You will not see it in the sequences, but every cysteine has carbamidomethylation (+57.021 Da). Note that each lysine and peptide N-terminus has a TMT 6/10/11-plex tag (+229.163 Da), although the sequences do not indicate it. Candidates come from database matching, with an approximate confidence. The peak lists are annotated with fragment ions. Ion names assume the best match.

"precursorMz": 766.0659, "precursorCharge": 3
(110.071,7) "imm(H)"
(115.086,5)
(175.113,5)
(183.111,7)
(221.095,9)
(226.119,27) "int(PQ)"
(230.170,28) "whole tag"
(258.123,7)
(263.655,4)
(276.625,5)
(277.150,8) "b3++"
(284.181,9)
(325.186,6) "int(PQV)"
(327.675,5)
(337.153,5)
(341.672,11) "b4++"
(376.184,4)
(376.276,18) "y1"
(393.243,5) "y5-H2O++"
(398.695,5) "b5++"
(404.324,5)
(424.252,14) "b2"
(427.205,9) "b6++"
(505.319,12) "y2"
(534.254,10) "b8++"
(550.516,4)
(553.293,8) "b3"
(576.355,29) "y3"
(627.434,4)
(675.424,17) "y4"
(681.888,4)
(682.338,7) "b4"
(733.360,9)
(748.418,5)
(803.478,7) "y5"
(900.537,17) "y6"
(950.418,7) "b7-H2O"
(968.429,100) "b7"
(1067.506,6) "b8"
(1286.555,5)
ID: GHEENGDVVTEPQVAEK
Posterior probability: 99%
Could also be: none found
Modifications: only the fixed ones
Molecular formula: C92[13C]8H160N24[15N]2O35
Theoretical neutral mass: 2295.1748 Da
Explained intensity: 78%
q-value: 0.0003
Protein's organism: Homo sapiens
Neutral mass: 2295.176 Da
Residues the ladder does not order: G1-H2, V9-E11

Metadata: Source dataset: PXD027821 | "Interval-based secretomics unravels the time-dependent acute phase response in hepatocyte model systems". The sample derives from Homo sapiens. Conditions of this sample: material: secretome (cell culture supernatant). Digestion protease: trypsin. Acquired on Q Exactive.